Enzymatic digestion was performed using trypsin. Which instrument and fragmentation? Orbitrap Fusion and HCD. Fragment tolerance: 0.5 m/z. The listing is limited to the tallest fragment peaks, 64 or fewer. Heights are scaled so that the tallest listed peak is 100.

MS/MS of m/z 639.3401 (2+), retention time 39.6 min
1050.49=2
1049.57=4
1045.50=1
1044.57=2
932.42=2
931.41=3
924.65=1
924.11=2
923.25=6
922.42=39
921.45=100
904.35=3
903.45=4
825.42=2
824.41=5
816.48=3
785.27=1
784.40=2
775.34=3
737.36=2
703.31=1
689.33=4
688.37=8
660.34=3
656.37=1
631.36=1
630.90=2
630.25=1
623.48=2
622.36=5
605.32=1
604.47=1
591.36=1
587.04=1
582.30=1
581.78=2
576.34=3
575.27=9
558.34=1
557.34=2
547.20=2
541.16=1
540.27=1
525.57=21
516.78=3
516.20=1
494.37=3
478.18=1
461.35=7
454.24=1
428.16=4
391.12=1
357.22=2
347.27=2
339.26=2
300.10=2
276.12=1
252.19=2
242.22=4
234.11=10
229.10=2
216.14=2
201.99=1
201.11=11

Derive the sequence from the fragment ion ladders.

Precursor m/z 639.3401 at 2+ works out to 1276.666 Da neutral mass.

The y ions, taken from the C-terminus, build up from water plus a proton (19.018):
y2 234.11: +215.09 = a gap that fits K/Q + S, or N + T (order open)
y3 347.27: +113.16 = L/I
y4 494.37: +147.10 = F
y5 622.36: +127.99 = K/Q
y6 737.36: +115.00 = D
y7 824.41: +87.05 = S
y8 921.45: +97.04 = P
y9 1049.57: +128.12 = K/Q
Going from the last y ion to the whole peptide (MH+): 228.10 = a gap that fits D + L/I, or E + V, or M + P, or N + N (order open)

From a start of one proton (1.007), the b ions read from the N-terminal end:
b2 229.10: +228.09 = a gap that fits D + L/I, or E + V, or M + P, or N + N (order open)
b(n) 784.40: +555.30 = a stretch of undetermined residues
b(n) 931.41: +147.01 = F
Remainder from the last b ion to MH+ minus water: 328.25 = a stretch of undetermined residues

Reading, N- to C-terminus: <228.09>(K/Q)PSD(K/Q)FL<215.09> (unresolved stretches are given as masses). Mass does not tell L from I, so L stands for either.

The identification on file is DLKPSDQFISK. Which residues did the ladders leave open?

- DL: calculated 228.111, observed 228.09
- SK: calculated 215.127, observed 215.09
Total: 1276.666 Da calculated, 1276.666 Da from the precursor.

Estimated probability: 99%
Peak identities:
  201.11 a2
  216.14 y2-H2O
  229.10 b2
  234.11 y2
  347.27 y3
  461.35 y8(2+)
  494.37 y4
  525.57 y9(2+)
  581.78 y10(2+)
  622.36 y5
  623.48 y5 isotope
  737.36 y6
  784.40 b7
  785.27 b7 isotope
  824.41 y7
  825.42 y7 isotope
  921.45 y8
  922.42 y8 isotope
  931.41 b8
  932.42 b8 isotope
  1049.57 y9
  1050.49 y9 isotope